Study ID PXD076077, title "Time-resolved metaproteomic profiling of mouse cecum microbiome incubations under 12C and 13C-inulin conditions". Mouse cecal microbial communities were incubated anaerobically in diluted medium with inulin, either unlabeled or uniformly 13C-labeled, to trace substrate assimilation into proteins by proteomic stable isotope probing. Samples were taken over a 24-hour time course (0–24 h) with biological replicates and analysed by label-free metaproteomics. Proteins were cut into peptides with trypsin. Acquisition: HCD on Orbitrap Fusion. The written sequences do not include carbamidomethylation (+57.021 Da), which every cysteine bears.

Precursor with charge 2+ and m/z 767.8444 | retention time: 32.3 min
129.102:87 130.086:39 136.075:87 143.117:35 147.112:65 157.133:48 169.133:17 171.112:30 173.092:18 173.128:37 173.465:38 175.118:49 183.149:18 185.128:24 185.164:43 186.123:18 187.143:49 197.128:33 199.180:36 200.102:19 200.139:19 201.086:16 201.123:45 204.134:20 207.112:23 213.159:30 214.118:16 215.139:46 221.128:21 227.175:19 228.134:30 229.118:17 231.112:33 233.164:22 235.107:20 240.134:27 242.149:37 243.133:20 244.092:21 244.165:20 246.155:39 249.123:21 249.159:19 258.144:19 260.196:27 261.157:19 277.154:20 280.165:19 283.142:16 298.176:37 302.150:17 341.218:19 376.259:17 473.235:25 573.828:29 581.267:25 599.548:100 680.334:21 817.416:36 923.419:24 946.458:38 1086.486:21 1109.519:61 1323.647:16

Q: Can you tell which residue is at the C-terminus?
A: That is arginine (R).

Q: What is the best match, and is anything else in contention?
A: FTEAYNEVGYDAR 98%

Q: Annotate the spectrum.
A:
136.075  imm. Y
175.118  y1
246.155  y2
231.112  b2-H2O
581.267  y5
923.419  y8
249.123  b2
680.334  y6
221.128  a2
1086.486  y9

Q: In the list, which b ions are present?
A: b2.

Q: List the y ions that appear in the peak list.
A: y1, y2, y5, y6, y8 and y9.

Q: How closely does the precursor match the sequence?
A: The calculated value is m/z 767.8441, and the resulting error is +0.4 ppm.